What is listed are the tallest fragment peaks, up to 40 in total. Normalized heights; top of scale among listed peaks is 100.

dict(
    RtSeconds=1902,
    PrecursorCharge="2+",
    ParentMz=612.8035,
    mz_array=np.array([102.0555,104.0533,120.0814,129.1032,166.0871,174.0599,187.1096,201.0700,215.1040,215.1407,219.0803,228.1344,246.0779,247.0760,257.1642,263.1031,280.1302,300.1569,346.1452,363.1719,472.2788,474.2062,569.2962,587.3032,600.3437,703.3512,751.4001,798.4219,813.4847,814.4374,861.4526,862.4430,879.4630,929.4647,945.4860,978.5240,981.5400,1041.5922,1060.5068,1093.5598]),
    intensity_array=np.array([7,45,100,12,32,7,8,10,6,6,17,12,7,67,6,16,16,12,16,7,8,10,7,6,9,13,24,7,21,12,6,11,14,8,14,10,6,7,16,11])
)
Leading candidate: MDVQKTLENF (confident, 99%)
Modifications: none | Formula: C53H85N13O18S | Backbone bonds with an ion: 7 of 9 | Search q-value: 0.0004 | From protein: Alkylhydroperoxidase AhpD family core domain-containing protein (SAMN02745219_02381, A0A1M6INU3) | Position in protein: 1-10 | Measured neutral mass: 1223.592 Da | Termini: one end was not made by the enzyme | Order not shown by the fragments: K5-T6, L7-E8
Fragment matches: 102.0555 = imm(E); 104.0533 = imm(M); 120.0814 = imm(F); 166.0871 = y1; 187.1096 = internal-DV-CO; 215.1040 = internal-DV; 215.1407 = internal-TL; 219.0803 = a2; 228.1344 = internal-VQ; 247.0760 = b2; 257.1642 = internal-QK; 263.1031 = y2-NH3; 280.1302 = y2; 346.1452 = b3; 472.2788 = internal-KTLE; 474.2062 = b4; 703.3512 = b6; 751.4001 = y6; 798.4219 = b7-H2O; 861.4526 = y7-H2O; 862.4430 = y7-NH3; 879.4630 = y7; 945.4860 = b8; 978.5240 = y8; 1093.5598 = y9

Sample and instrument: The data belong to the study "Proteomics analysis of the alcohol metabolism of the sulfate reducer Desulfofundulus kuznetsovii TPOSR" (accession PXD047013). Source species: Desulfofundulus sp. TPOSR. The sample: strain: TPOSR (DSM 110707); genome: GCF_011393055.1; material: cells; treatment: methanol (20 mM) as electron donor; time: mid-exponential phase. Digested with trypsin. Instrument: Orbitrap Exploris 480; fragmentation: HCD.